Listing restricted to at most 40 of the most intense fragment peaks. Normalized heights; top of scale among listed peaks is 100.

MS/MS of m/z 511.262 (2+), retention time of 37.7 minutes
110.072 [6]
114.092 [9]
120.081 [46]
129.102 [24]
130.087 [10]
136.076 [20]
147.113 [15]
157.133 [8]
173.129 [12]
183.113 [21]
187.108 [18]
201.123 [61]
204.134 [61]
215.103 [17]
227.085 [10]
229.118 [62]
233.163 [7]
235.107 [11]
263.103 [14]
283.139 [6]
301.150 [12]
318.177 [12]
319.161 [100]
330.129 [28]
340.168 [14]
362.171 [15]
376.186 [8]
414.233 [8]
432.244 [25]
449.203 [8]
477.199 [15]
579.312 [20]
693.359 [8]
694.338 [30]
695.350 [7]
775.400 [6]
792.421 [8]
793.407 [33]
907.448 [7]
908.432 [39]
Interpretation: IDVDFIN[+0.9840]GK
Probability: 95%
Mods: deamidation on N7; Elemental formula: C46H72N10O16; Matched intensity: 81%; Cleavages seen: 8 of 8; Observed mass: 1020.509 Da; Order taken from the database: none
Fragment assignments:
120.08	immonium F
129.10	y1-H2O
130.09	y1-NH3
147.11	y1
187.11	y2-NH3
201.12	a2
204.13	y2
215.10	internal-DV
229.12	b2
235.11	internal-DF-CO
263.10	internal-DF
301.15	y3-H2O
319.16	y3
330.13	internal-DVD
362.17	internal-VDF
376.19	internal-DFI
414.23	y4-H2O
432.24	y4
477.20	internal-DVDF
579.31	y5
694.34	y6
775.40	y7-H2O
793.41	y7
908.43	y8

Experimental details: Protein digestion was performed with trypsin. Data were collected with HCD fragmentation on Q Exactive HF.